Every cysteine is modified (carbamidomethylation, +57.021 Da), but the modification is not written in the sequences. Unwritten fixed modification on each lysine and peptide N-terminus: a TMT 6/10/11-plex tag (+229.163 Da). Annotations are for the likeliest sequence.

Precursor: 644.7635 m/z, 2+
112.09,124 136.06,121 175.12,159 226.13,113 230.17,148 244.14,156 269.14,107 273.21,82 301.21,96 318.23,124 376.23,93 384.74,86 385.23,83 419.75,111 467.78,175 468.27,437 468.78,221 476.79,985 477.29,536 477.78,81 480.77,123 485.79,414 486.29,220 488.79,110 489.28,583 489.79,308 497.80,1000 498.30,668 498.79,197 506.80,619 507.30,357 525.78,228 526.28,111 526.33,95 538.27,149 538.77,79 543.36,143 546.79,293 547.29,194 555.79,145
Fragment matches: 175.12 = y1, 498.30 = y3, 301.21 = b1, 468.27 = b2, 244.14 = y2-H3PO4, 526.28 = b3-H3PO4, 273.21 = a1
Proposed peptide: AS(ph)RS(ph)RS(ph)R
Probability correct: 99%
PTMs: phosphorylation on S2, phosphorylation on S4 and phosphorylation on S6 | Molecular formula: C38[13C]4H81N17[15N]O22P3 | Error: +2.7 ppm | Matched intensity: 17% | Stretches of unproven order: R3-S4, R5-S6

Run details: This one is from Mus musculus. Recorded for this sample: strain: C57BL/6J; material: pancreatic islets. MS2 resolution: low (0.5 m/z tolerance).